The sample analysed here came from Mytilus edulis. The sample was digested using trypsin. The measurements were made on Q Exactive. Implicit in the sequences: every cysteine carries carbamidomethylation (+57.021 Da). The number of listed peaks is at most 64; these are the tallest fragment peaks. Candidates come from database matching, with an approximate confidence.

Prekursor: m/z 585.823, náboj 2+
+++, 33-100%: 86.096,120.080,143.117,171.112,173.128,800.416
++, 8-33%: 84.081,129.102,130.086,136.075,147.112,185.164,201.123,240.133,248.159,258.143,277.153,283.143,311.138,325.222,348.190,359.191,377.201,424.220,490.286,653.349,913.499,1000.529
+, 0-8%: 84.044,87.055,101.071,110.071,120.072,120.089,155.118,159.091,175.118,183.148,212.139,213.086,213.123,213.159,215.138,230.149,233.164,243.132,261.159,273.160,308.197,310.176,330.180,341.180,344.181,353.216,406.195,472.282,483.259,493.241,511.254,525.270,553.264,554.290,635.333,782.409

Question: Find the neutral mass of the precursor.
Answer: In daltons, 1169.631, from (m/z − 1.00728) × 2.

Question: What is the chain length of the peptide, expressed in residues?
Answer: The peptide is 10 residues long.

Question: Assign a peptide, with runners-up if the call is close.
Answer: {"GLSLFYLETK": "near certain, 99%"}

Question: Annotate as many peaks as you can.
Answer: 84.044 is imm. E-H2O, 84.081 is imm. K-NH3, 86.096 is imm. L/I, 120.080 is imm. F, 129.102 is y1-H2O, 130.086 is y1-NH3, 136.075 is imm. Y, 143.117 is a2, 147.112 is y1, 171.112 is b2, 173.128 is internal LS-CO, 201.123 is internal LS, 215.138 is internal LE-CO, 230.149 is a3, 233.164 is internal LF-CO, 240.133 is b3-H2O, 243.132 is internal LE, 248.159 is y2, 258.143 is b3, 261.159 is internal LF, 277.153 is internal YL, 283.143 is internal FY-CO, 311.138 is internal FY, 330.180 is internal SLF-H2O, 344.181 is internal LET, 348.190 is internal SLF, 353.216 is b4-H2O, 359.191 is y3-H2O, 377.201 is y3, 406.195 is internal YLE, 424.220 is internal LFY, 490.286 is y4, 511.254 is internal SLFY, 553.264 is internal FYLE, 635.333 is y5-H2O, 653.349 is y5, 782.409 is y6-H2O, 800.416 is y6, 913.499 is y7, 1000.529 is y8

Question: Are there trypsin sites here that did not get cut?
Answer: There are none.